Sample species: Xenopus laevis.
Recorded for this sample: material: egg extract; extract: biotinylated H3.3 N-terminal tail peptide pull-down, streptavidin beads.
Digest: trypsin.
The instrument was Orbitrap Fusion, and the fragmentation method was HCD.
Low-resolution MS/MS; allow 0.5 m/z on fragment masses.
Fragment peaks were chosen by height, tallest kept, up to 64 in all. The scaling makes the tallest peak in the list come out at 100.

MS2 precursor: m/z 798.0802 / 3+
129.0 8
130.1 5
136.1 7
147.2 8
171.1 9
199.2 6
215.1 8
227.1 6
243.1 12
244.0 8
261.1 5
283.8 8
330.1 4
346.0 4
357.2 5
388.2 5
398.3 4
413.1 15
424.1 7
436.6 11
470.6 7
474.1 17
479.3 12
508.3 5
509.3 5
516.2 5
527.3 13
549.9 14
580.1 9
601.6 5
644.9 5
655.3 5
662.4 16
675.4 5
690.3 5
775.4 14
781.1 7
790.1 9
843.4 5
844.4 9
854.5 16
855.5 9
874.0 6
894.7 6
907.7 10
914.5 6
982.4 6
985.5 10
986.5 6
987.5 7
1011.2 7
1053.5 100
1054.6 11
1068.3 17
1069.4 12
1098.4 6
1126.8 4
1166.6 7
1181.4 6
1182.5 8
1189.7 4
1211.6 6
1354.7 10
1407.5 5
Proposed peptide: GYRVNANPIIIIGQEQDSYGGK, high
PTMs: none
Formula: C105H166N30O34
Theoretical neutral mass: 2391.2183 Da
Precursor mass error: +0.2 ppm
Matched intensity: 32%
Bond coverage: 9 of 21
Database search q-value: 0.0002
Organism: Xenopus laevis
Explained peaks: 147.2: y1 | 261.1: y3 | 424.1: y4 | 1068.3: y10 | 1181.4: y11 | 1407.5: y13 | 775.4: b7 | 388.2: b7(2+) | 436.6: b8(2+) | 985.5: b9 | 1098.4: b10 | 549.9: b10(2+) | 1211.6: b11 | 129.0: y1-H2O | 243.1: y3-H2O | 854.5: b8-H2O | 844.4: a8 | 136.1: imm(Y) | 855.5: b8-H2O iso1 | 986.5: b9 iso1 | 1069.4: y10 iso1